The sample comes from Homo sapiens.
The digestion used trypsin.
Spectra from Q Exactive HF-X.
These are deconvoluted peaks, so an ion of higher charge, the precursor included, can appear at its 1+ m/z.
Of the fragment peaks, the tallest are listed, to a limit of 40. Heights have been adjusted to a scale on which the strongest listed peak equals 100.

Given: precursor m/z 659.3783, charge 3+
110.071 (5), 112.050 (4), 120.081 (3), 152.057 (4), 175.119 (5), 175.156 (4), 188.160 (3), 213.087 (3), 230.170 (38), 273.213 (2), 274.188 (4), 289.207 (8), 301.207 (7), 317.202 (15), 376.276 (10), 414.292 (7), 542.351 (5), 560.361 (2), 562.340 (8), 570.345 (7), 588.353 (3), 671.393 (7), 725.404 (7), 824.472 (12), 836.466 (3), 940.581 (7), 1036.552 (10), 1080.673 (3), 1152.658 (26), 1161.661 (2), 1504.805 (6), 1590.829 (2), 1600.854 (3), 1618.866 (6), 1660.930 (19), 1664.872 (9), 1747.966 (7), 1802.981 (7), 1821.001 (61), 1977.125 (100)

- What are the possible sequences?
  (tmt)-SPGVTLRPDVYGEK(tmt) (0.99)

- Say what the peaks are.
  230.170 intact tag, 289.207 a(1), 317.202 b(1), 376.276 y(1), 542.351 a(4), 562.340 y(3), 570.345 b(4), 671.393 b(5), 725.404 y(4), 824.472 y(5), 940.581 b(7), 1036.552 y(7), 1152.658 b(9), 1600.854 b(13)

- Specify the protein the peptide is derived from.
  Potassium-transporting ATPase subunit beta (ATP4B, P51164), residues 79 to 92.